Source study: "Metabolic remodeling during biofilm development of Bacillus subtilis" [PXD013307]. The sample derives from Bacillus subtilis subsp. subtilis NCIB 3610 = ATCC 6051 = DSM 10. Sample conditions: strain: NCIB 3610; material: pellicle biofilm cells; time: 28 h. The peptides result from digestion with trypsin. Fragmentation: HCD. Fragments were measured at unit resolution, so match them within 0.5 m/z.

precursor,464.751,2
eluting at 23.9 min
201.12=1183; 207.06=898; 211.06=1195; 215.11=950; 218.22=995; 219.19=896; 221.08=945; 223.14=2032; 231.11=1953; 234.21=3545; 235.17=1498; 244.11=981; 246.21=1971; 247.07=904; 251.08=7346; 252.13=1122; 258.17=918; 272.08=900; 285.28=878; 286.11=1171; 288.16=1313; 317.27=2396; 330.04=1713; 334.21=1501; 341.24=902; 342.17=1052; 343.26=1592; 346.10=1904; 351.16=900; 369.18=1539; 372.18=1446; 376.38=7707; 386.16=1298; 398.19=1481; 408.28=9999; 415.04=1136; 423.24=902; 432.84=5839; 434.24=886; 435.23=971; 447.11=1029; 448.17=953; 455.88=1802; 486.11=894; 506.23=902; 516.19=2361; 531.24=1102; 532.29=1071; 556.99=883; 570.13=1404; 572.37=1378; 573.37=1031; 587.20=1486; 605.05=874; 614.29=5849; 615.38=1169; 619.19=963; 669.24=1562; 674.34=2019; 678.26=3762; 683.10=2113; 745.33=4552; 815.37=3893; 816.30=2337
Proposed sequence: IHM[+15.9949]VDAVK, almost certain
Explained intensity: 31%
Backbone bonds with an ion: 5 of 7
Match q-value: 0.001
From protein: Lysine--tRNA ligase (lysS, P37477)
Species: Bacillus subtilis
Precursor neutral mass: 927.487 Da
Order taken from the database: V4-D5, V7-K8
Interpreted peaks: 223.14 is a2, 246.21 is y2, 251.08 is b2, 317.27 is y3, 398.19 is b3, 408.28 is y7^2, 455.88 is precursor-H2O^2, 531.24 is y5, 678.26 is y6, 815.37 is y7, 816.30 is y7 iso1